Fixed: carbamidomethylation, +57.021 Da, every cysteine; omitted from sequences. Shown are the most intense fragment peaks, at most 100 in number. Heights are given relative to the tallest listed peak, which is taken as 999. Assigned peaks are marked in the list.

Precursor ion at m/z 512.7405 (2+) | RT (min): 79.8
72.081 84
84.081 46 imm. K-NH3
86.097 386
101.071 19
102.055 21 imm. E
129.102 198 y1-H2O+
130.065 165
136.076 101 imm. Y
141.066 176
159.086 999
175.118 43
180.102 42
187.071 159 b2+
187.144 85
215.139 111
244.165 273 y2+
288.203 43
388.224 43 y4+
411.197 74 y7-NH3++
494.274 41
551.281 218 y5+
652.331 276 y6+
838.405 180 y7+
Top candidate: GEWTYGSPK - 0.99
Modified residues: none; Formula: C47H65N11O15; Intensity explained: 42%; Bond coverage: 5 of 8; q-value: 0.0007; Species: Pseudomonas putida; Residues whose order the peaks leave open: G1-E2, G6-S7, P8-K9

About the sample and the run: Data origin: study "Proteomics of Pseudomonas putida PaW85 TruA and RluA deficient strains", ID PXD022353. The sample was obtained from Pseudomonas putida KT2440. The proteins were cleaved with trypsin. MS used: LTQ Orbitrap XL.